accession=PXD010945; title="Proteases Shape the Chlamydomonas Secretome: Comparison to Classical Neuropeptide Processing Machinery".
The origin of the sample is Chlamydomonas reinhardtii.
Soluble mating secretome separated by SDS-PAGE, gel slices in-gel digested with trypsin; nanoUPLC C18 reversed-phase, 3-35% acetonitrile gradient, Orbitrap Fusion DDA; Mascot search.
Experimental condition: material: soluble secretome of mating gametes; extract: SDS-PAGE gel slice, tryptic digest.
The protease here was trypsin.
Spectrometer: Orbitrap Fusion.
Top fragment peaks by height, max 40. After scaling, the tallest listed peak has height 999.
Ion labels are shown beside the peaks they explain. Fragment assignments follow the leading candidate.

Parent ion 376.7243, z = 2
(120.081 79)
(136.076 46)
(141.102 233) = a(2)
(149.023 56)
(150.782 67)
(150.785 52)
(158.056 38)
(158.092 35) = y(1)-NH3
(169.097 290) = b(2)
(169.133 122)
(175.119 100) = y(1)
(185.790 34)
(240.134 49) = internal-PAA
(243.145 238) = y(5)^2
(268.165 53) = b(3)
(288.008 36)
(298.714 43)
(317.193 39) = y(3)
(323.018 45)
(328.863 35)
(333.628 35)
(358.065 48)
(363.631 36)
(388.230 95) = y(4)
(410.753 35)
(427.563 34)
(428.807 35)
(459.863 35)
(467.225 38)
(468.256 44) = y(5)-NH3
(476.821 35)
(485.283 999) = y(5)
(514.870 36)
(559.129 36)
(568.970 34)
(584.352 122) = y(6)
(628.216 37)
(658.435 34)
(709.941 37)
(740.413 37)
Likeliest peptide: APVPAAAR
Confidence: very strong
Mods: none; Cleavages seen: 5 of 7; Order not shown by the fragments: A1-P2